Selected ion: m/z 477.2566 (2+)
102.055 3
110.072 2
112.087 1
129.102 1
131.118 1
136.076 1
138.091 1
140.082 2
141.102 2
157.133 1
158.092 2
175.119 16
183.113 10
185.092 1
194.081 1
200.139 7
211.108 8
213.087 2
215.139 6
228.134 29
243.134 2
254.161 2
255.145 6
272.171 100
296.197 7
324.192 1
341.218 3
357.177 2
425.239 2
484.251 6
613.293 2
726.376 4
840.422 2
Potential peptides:
#1 LNLEPDPR [confident]
Mods: none; Formula: C41H68N12O14; Calculated monoisotopic mass: 952.4978 Da; Intensity explained: 87%; Bonds covered: 6 of 7; Residues the ladder does not order: P5-D6
Fragment ions:
y2 272.17
b2 228.13
y1 175.12
b2-NH3 211.11
a2 200.14
y2-NH3 255.15
internal LE-CO 215.14
y4 484.25
y6 726.38
E immonium 102.06
b3 341.22
internal LE 243.13
y2-H2O 254.16
y1-NH3 158.09
y7 840.42
y5 613.29
internal PD 213.09
internal NLE 357.18
R-NH3 immonium 112.09
internal PD-CO 185.09
b3-NH3 324.19

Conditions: The analysed material came from Synechococcus elongatus PCC 7942 = FACHB-805. The sample: strain: PCC 7942; material: isolated thylakoid membranes; genotype: wild type; medium: BG11; treatment: growth light (40 µmol photons m-2 s-1); time: 14 days. The peptides come from proteins digested with trypsin. Spectra were acquired on Q Exactive.